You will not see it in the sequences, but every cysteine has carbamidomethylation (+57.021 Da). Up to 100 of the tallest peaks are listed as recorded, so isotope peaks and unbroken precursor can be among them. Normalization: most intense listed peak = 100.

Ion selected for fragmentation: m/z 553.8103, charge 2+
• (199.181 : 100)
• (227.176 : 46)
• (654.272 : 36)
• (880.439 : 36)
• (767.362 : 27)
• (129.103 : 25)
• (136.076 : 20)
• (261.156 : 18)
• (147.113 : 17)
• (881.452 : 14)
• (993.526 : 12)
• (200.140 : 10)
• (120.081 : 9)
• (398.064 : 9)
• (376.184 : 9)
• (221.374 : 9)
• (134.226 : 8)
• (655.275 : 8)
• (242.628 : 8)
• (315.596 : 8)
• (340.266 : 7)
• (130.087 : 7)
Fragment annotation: 129.10 -> y1-H2O | 130.09 -> y1-NH3 | 136.08 -> immonium Y | 147.11 -> y1 | 199.18 -> a2 | 227.18 -> b2 | 261.16 -> y2 | 340.27 -> b3 | 376.18 -> y3 | 654.27 -> y5 | 655.28 -> y5 isotope | 767.36 -> y6 | 880.44 -> y7 | 993.53 -> y8
Sequences that fit:
#1 LILLYDDNK | 99%
Precursor error: +3.7 ppm
Matched intensity: 83%
Measured neutral mass: 1105.606 Da

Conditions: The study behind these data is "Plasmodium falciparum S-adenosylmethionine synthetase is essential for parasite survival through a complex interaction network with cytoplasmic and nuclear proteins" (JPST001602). The sample: organism: Plasmodium falciparum; strain: NF54; extract: streptavidin pull-down of biotinylated proteins; method: nanoLC-MS/MS Orbitrap Exploris 480 DDA positive mode. The protease used was trypsin. The experiment used HCD for fragmentation.